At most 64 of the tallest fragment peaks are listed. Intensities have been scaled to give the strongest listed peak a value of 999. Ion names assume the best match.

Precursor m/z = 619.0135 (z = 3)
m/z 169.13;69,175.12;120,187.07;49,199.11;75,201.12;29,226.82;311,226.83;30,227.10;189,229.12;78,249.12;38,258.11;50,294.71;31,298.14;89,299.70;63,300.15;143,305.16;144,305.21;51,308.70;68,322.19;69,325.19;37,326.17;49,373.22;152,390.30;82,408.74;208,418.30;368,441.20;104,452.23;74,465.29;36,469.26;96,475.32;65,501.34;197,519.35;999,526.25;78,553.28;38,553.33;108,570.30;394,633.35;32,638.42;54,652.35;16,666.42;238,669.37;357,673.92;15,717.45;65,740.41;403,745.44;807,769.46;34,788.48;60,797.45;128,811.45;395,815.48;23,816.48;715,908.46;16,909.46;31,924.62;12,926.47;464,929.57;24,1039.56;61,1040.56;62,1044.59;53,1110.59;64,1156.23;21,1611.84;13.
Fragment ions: {"y1 +R": 175.12, "y2 +F": 322.19, "y3 +F": 469.26, "y4 +T": 570.30, "y5 +V": 669.37, "y6 +A": 740.41, "y7 +A": 811.45, "y8 +D": 926.47, "y9 +L": 1039.56, "y10 +A": 1110.59, "b1 +[TMTpro]-I": 418.30, "b2 +T": 519.35, "b4 +PE": 745.44, "b5 +A": 816.48, "b6 +L": 929.57, "b7 +D": 1044.59, "y2-NH3": 305.16, "y3-NH3": 452.23, "y4-NH3": 553.28, "y5-NH3": 652.35, "y8-H2O": 908.46, "b2-H2O": 501.34, "a1": 390.30, "a4": 717.45, "a5": 788.48, "int DA": 187.07, "int TP": 199.11, "int VT": 201.12, "int PE": 227.10, "int LD": 229.12, "int TF": 249.12, "int DAA": 258.11, "int PEA": 298.14, "int ALD": 300.15, "int PEALD": 526.25, "cleaved tag": 305.21, "y9 M+1": 1040.56}
First choice: [TMTpro]-ITPEALDAAVTFFR
Est. probability: 99%
Chemical formula: C80[13C]7H136N18[15N]2O24; Monoisotopic mass: 1854.0212 Da; Mass error: -1.4 ppm; Share of listed intensity explained: 78%; Precursor neutral mass: 1854.019 Da

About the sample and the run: Protein digestion was performed with trypsin. Instrument of acquisition: Orbitrap Fusion Lumos.